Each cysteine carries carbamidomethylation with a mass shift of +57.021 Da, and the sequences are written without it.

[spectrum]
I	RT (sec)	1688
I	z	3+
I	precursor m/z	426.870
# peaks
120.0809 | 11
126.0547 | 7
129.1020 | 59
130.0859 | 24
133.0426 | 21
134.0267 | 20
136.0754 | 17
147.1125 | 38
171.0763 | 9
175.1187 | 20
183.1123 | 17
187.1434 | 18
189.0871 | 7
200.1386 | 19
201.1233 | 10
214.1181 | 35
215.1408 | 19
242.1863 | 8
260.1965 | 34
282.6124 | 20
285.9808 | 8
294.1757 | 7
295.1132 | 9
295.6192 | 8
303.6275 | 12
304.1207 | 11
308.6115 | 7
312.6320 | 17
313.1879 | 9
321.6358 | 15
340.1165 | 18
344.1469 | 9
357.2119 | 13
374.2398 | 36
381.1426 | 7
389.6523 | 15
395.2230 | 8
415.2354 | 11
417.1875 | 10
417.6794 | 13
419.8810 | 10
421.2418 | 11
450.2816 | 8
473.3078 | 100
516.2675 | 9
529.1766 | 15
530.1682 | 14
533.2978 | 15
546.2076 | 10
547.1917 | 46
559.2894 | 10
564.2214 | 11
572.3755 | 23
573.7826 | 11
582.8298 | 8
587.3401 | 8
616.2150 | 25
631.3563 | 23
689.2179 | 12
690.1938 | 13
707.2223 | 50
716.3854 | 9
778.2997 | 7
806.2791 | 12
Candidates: no reliable match

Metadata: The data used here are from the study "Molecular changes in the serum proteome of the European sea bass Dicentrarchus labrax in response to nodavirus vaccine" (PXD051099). Species of origin: Dicentrarchus labrax. The sample: material: blood serum. The enzyme used for digestion was trypsin. Spectrometer: Orbitrap Exploris 480.